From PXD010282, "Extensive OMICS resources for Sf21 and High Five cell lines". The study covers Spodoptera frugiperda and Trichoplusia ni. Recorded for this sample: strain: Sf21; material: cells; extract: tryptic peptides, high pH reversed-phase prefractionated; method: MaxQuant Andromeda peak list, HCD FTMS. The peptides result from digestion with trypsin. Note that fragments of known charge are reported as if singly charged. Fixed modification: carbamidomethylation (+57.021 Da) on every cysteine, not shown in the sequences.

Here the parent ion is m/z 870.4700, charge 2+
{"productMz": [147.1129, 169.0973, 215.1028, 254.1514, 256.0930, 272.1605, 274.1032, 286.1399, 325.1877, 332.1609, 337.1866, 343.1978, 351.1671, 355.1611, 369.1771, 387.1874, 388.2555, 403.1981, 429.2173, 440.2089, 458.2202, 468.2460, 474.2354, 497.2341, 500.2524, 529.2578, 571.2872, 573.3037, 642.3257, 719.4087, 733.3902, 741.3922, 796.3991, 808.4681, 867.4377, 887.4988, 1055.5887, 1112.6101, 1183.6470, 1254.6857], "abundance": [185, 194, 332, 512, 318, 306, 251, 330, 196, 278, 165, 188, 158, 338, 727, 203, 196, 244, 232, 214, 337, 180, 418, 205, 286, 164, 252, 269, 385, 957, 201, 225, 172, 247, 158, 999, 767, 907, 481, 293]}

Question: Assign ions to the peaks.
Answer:
mz,ion
147.1129,y1+ +K
388.2555,y4+ +AAV
719.4087,y7+ +PYA
887.4988,y9+ +PA
1055.5887,y11+ +PA
1112.6101,y12+ +G
1183.6470,y13+ +A
1254.6857,y14+ +A
215.1028,b2+ +VD
286.1399,b3+ +A
355.1611,b4-H2O+
468.2460,b5-H2O+
169.0973,int PA
254.1514,int ASL-H2O
256.0930,int DAS-H2O
272.1605,int ASL
274.1032,int DAS
332.1609,int APY
337.1866,int PAPA
343.1978,int ASLA
387.1874,int DASL
403.1981,int APYA
474.2354,int PYAAA
500.2524,int PAPYA
571.2872,int PAPYAA
573.3037,int PYAAAV

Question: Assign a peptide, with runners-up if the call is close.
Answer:
1. VDASLAAGPAPAPYAAAVK - 99%